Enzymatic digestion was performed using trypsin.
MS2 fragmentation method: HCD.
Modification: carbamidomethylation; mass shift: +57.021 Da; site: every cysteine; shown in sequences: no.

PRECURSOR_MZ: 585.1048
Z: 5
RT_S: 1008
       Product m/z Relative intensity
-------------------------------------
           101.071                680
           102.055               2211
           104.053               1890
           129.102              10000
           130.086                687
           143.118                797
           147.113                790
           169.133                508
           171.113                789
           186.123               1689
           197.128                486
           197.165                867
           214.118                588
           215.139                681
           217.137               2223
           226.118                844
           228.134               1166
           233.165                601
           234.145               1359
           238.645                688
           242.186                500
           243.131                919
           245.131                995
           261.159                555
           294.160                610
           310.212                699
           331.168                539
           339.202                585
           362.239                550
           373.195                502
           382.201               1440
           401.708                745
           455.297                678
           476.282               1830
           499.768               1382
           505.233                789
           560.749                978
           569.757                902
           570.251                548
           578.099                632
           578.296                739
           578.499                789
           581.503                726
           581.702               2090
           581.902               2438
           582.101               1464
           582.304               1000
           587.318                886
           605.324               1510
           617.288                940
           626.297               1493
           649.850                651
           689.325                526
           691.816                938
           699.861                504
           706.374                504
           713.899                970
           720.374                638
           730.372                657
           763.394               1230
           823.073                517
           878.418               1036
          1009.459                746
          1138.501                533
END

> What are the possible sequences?
KLNVTEQEKIDKLMIEMDGTENKSK
Reliability: very strong

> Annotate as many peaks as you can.
101.071,imm(Q)
102.055,imm(E)
104.053,imm(M)
129.102,y1-H2O
130.086,y1-NH3
147.113,y1
186.123,internal NV-CO
214.118,internal NV
217.137,internal LM-CO
228.134,internal LN
234.145,y2
238.645,y4^2
242.186,b2
245.131,internal LM
294.160,y5-H2O^2
339.202,b3-NH3
362.239,y3
373.195,y7-H2O^2
382.201,y7^2
455.297,b4
476.282,y4
505.233,y9^2
560.749,y10-H2O^2
569.757,y10^2
581.503,parent-H2O^5
581.702,parent-NH3^5
581.902,parent-NH3^5 13C
582.101,parent-NH3^5 13C2
582.304,parent-NH3^5 13C3
587.318,y5-H2O
605.324,y5
617.288,y11-H2O^2
626.297,y11^2
649.850,b11^2
691.816,y12^2
706.374,y6
713.899,b12^2
720.374,b18^3
763.394,y7
823.073,y21^3
878.418,y8
1009.459,y9
1138.501,y10

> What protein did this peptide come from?
Alpha-enolase (ENO1, P06733), residues 81 to 105.

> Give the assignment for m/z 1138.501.
The annotation at m/z 1138.501 is y10, which stands for the last 10 residues (EMDGTENKSK), charge 1+.

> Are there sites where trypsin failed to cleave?
4; cleavage was missed after K1, K9, K12 and K23.